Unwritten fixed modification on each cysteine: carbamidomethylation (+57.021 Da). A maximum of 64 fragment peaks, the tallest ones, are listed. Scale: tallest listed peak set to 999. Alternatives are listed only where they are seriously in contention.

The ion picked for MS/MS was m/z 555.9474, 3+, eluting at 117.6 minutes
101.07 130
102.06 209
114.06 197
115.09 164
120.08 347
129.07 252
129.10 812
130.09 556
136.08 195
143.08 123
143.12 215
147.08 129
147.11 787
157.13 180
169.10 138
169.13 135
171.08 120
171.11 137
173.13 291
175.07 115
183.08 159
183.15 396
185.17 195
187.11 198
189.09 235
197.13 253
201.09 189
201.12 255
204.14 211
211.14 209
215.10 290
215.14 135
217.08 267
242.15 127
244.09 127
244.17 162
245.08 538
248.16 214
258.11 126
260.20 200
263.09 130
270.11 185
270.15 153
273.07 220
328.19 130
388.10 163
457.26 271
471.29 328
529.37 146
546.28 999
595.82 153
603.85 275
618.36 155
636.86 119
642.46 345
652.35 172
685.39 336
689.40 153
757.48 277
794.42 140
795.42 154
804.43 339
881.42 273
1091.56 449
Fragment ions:
147.11 y_1 +K
248.16 y_2 +T
881.42 y_7
1091.56 y_9 +PL
546.28 y_9++
595.82 y_10++ +V
114.06 b_1 +(ac)-A
201.09 b_2 +S
129.10 y_1-H2O
130.09 y_1-NH3
183.08 b_2-H2O
270.11 b_3-H2O
102.06 imm. E
120.08 imm. F
136.08 imm. Y
First choice: (ac)-ASSSTVPLGFHYETK
Conf.: 99%
Modifications: acetylation on the N-terminus | Formula: C75H112N18O25 | Share of listed intensity explained: 36% | Bonds covered: 7 of 14 | Protein match: Bcl-2-like protein 13 (BCL2L13, Q9BXK5) | Residues: 2-16 | Species: Homo sapiens

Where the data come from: The sample originates from Homo sapiens. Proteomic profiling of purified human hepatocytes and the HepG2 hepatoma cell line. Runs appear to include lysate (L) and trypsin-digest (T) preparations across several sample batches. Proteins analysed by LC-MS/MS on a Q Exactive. Sample details: method: Q Exactive, LC-MS/MS. The digesting enzyme was trypsin. Fragmentation type: HCD.